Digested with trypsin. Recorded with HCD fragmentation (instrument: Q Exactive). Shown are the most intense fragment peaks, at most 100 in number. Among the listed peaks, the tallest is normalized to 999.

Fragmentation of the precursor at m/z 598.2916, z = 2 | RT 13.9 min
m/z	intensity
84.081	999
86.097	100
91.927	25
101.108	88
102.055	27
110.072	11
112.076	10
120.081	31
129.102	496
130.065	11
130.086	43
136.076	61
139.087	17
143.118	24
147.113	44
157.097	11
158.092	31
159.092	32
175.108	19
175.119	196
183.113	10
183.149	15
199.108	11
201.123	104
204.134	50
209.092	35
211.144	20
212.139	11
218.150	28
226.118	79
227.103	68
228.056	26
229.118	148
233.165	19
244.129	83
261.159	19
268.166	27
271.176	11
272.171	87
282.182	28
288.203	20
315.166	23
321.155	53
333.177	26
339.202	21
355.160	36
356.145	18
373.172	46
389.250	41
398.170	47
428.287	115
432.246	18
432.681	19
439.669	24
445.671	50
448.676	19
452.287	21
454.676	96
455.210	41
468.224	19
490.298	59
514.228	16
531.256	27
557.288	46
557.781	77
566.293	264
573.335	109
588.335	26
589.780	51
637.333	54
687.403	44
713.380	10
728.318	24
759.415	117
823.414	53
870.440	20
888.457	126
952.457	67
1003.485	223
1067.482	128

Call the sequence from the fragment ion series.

From precursor m/z 598.2916 and charge 2+, the neutral mass comes to 1194.569 Da.

The y-ion series, read from the C-terminus, with a start of 19.018 (water plus a proton):
y1 175.119: +156.101 = R
y2 288.203: +113.084 = L/I
y3 389.250: +101.047 = T
y4 490.298: +101.048 = T
y5 637.333: +147.035 = M(+15.99)
y6 823.414: +186.081 = W
y7 952.457: +129.043 = E
y8 1067.482: +115.025 = D
Delta (MH+ - last y): 128.09 = K

With a proton (1.007) as the starting point, the b ladder from the N-terminus reads:
b2 244.129: +243.122 = a gap (could be D + K, or R + S, in either order)
b3 373.172: +129.043 = E

The spectrum matches KDEWM[Oxidation]TTIR, whose calculated mass is 1194.570 Da. Note that the steps do not separate L from I.

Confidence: 99%
Annotated peaks: 84.081 immonium K-17; 86.097 immonium L/I; 101.108 a1; 102.055 immonium E; 158.092 y1-17; 159.092 immonium W; 175.119 y1; 226.118 b2-18; 227.103 b2-17; 244.129 b2; 271.176 y2-17; 288.203 y2; 355.160 b3-18; 356.145 b3-17; 373.172 b3; 389.250 y3; 490.298 y4; 566.293 precursor-64^2+; 573.335 y5-64; 589.780 precursor-17^2+; 637.333 y5; 759.415 y6-64; 823.414 y6; 888.457 y7-64; 952.457 y7; 1003.485 y8-64; 1067.482 y8